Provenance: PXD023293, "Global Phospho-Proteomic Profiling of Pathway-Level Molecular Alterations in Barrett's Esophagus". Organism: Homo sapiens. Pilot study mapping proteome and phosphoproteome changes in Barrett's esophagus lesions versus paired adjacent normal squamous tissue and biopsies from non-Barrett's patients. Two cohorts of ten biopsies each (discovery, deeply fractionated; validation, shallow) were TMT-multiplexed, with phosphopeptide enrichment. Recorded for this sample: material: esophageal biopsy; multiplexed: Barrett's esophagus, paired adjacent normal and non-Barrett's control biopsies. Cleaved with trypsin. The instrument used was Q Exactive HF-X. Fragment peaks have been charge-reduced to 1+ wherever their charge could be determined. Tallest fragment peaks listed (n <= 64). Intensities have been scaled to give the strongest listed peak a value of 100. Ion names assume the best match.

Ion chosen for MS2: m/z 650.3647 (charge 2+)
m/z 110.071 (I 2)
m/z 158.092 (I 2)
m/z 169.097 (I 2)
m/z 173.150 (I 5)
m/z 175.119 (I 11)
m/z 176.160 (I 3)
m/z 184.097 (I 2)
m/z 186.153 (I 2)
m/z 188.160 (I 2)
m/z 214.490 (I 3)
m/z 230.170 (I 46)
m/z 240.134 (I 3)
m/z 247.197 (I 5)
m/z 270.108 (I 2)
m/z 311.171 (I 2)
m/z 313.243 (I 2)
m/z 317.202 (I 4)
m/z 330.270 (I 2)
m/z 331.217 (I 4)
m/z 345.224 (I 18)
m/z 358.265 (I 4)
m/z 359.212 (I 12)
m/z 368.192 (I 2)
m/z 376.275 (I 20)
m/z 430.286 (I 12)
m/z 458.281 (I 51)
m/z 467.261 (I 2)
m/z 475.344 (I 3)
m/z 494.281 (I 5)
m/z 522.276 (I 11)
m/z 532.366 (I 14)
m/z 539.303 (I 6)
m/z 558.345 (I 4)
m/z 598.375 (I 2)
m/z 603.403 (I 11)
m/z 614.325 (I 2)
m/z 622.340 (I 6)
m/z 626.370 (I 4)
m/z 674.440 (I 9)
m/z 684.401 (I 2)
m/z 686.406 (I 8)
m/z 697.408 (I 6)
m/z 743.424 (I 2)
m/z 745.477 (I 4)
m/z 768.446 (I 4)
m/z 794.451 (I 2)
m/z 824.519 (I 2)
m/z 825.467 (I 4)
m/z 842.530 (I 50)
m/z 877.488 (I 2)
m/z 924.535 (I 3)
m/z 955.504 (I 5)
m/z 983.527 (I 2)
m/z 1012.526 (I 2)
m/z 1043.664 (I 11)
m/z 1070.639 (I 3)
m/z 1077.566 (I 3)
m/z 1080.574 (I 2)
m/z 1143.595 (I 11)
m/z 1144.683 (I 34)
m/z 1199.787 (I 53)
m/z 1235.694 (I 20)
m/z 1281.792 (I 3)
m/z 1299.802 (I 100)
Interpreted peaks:
- y(1) +R, 175.12
- y(3) +GL, 345.22
- y(6) +GPD, 614.33
- y(9) +LQQ, 983.53
- b(1) +(tmt)-S, 317.20
- b(2) +L, 430.29
- b(3) +Q, 558.35
- b(4) +Q, 686.41
- b(5) +G, 743.42
- b(7) +PD, 955.50
- b(8) +G, 1012.53
- y(1)-NH3, 158.09
- whole tag, 230.17
Proposed peptide: (tmt)-SLQQGPDGLR
Chance of being right: 0.90
Modified residues: a TMT 6/10/11-plex tag on the N-terminus
Calculated monoisotopic mass: 1298.7146 Da
Matched intensity: 18%
Cleavages seen: 8 of 9
Measured neutral mass: 1298.715 Da